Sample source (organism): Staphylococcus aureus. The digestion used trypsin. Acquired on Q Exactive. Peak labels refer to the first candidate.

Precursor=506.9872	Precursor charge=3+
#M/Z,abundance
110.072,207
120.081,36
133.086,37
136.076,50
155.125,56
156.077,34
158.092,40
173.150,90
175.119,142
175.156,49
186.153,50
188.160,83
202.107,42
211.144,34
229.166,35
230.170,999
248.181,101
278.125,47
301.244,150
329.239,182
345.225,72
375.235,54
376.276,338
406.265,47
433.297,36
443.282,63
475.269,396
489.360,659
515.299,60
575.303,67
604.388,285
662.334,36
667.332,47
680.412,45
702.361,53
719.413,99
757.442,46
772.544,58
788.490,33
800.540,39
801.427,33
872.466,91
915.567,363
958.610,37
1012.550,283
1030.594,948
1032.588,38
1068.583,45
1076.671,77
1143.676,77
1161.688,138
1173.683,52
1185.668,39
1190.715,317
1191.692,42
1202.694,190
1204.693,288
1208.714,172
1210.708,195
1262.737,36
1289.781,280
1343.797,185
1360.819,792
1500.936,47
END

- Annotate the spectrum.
  cleaved tag 230.170, b5 1030.594, y2 489.360, b4 915.567, y1 376.276, y6 1190.715, y3 604.388, b1 329.239, a1 301.244, y4 719.413, y5 1076.671, b6 1143.676, b2 443.282, a3 772.544, int NK[+229.1629]DD 702.361, y6-NH3 1173.683, b3 800.540

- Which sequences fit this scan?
  [+229.1629]-VNK[+229.1629]DDIK[+229.1629] (near certain, 99%)